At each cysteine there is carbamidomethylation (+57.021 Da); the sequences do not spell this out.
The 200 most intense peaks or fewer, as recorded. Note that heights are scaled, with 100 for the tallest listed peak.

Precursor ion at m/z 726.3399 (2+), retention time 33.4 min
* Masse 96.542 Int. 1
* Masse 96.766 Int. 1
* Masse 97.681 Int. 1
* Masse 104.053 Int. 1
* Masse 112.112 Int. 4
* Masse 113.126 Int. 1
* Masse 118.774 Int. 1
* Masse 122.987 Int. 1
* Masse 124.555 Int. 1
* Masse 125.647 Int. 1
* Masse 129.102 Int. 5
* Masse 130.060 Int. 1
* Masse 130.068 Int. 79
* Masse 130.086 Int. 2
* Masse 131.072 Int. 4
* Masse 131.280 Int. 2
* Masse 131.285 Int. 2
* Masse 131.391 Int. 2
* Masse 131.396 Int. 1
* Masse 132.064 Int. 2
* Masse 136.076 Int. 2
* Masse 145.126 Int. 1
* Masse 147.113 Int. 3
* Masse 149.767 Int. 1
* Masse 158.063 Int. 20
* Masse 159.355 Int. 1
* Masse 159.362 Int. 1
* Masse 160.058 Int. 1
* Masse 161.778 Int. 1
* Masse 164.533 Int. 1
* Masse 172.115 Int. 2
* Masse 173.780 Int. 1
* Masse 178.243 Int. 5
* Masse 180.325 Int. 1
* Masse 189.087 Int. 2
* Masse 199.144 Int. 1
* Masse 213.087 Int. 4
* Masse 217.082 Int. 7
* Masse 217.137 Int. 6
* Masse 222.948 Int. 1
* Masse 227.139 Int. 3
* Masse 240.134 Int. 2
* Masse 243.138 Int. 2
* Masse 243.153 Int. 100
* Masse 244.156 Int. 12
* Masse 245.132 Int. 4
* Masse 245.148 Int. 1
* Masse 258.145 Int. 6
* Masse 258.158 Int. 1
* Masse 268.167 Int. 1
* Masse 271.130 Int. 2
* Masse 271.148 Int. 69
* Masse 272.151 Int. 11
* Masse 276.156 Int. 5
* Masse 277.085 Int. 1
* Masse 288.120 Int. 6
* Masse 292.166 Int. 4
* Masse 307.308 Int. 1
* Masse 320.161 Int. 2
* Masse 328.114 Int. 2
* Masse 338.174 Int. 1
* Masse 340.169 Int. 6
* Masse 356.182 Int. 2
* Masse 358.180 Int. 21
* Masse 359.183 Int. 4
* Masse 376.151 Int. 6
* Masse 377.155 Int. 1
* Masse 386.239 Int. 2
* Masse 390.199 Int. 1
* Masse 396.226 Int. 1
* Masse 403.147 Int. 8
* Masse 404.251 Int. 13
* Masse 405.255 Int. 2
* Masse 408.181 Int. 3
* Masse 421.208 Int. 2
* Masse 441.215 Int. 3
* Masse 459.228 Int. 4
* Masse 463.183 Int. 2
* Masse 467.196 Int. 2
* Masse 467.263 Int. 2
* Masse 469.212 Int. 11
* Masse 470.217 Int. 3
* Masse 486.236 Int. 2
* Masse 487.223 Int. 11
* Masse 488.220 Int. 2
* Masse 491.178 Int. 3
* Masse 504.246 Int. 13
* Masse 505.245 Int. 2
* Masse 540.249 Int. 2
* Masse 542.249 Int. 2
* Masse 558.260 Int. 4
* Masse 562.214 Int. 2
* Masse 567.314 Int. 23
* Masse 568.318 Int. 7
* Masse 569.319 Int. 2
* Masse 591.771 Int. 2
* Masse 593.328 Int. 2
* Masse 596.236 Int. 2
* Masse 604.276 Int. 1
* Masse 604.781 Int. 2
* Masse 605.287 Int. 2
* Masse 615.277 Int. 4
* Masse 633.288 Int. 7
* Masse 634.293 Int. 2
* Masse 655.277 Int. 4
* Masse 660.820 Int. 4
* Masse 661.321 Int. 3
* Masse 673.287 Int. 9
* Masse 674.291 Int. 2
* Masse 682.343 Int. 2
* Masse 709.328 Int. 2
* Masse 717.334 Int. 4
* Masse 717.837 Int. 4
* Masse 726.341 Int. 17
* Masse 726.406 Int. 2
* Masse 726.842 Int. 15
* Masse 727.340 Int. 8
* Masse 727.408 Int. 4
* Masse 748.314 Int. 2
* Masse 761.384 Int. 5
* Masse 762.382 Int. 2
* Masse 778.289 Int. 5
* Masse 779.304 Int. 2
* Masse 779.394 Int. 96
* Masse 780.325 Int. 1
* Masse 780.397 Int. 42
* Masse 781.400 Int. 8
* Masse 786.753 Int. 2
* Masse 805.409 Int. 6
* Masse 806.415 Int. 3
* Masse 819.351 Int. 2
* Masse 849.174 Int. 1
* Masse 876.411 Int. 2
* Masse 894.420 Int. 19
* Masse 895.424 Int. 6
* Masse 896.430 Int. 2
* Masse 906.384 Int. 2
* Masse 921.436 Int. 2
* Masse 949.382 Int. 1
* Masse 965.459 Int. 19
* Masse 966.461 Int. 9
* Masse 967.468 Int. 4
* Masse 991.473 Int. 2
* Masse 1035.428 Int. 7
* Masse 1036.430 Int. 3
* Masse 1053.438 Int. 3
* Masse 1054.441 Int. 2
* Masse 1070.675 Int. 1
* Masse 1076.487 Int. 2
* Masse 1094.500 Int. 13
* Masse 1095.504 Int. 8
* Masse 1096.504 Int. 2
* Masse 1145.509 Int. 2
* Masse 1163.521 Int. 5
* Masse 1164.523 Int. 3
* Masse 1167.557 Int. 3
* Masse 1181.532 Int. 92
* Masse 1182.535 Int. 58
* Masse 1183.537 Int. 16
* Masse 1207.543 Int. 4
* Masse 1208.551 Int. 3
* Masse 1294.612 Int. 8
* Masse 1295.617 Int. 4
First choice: (+26.02)-MLSEADPDYKEK (0.75)
Neutral mass: 1450.665 Da
Peak annotations:
ion	m/z
imm M	104.053
y1-H2O	129.102
a1	130.068
y1-NH3	130.086
a1 isotope	131.072
imm Y	136.076
y1	147.113
b1	158.063
internal SE-CO	189.087
internal DP	213.087
internal SE	217.082
a2	243.153
a2 isotope	244.156
y2-H2O	258.145
b2	271.148
b2 isotope	272.151
y2	276.156
internal SEA	288.120
internal YK	292.166
internal DPD	328.114
b3-H2O	340.169
b3	358.180
b3 isotope	359.183
internal PDY	376.151
internal PDY isotope	377.155
y3-H2O	386.239
y6++	390.199
internal SEAD	403.147
y3	404.251
y3 isotope	405.255
internal YKE	421.208
a4	459.228
b4-H2O	469.212
b4-H2O isotope	470.217
b4	487.223
internal DPDY	491.178
internal PDYK	504.246
internal PDYK isotope	505.245
b5-H2O	540.249
b5	558.260
y4	567.314
y4 isotope	568.318
y4 2nd isotope	569.319
internal PDYKE	633.288
internal PDYKE isotope	634.293
b6-H2O	655.277
b6	673.287
b6 isotope	674.291
y5	682.343
parent-H2O++	717.334
parent-H2O++ isotope	717.837
parent++	726.341
parent++ isotope	726.842
parent++ 2nd isotope	727.340
y6-H2O	761.384
y6-H2O isotope	762.382
y6	779.394
y6 isotope	780.397
y6 2nd isotope	781.400
y7-H2O	876.411
y7	894.420
y7 isotope	895.424
y7 2nd isotope	896.430
y8	965.459
y8 isotope	966.461
y8 2nd isotope	967.468
y9-H2O	1076.487
y9	1094.500
y9 isotope	1095.504
y9 2nd isotope	1096.504
y10-H2O	1163.521
y10-H2O isotope	1164.523
y10	1181.532
y10 isotope	1182.535
y10 2nd isotope	1183.537
y11	1294.612
y11 isotope	1295.617

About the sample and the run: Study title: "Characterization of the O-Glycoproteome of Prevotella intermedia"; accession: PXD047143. The sample originates from Prevotella intermedia ATCC 25611 = DSM 20706. Sample details: strain: ATCC 25611. Enzyme: trypsin. The mass spectrometer used was Orbitrap Fusion Lumos, with HCD as the fragmentation method.